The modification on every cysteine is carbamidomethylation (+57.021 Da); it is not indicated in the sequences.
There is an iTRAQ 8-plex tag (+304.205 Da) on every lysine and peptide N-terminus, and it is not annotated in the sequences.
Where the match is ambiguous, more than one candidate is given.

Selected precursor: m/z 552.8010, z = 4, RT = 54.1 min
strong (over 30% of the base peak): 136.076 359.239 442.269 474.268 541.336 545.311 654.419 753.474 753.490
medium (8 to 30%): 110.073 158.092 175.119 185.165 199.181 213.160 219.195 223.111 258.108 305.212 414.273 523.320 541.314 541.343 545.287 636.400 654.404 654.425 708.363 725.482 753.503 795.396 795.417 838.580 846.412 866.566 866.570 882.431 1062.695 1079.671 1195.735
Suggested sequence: HVLVILTDMSSYADALR
P(correct): 99%
Chemical formula: C91[13C]7H162N25[15N]O29S
Intensity explained: 66%
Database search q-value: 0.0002
Observed mass: 2207.175 Da
Fragment ions: 110.073 (immonium H); 136.076 (immonium Y); 158.092 (y1-NH3); 175.119 (y1); 185.165 (VL-CO internal); 213.160 (VL internal); 258.108 (ADA internal); 305.212 (whole tag); 359.239 (y3); 414.273 (a1); 442.269 (b1); 474.268 (y4); 523.320 (b2-H2O); 541.343 (b2); 545.311 (y5); 654.425 (b3); 708.363 (y6); 753.490 (b4); 795.396 (y7); 838.580 (a5); 866.570 (b5); 882.431 (y8); 1062.695 (b7-H2O); 1195.735 (b8)

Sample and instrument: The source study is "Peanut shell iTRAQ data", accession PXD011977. Sample from Arachis hypogaea. Sample conditions: run type: fraction series; material: shell; extract: high-pH reversed-phase peptide fraction; itraq channels: mixed treatment conditions. Enzymatic digestion was performed using trypsin. For these measurements the instrument was TripleTOF 5600.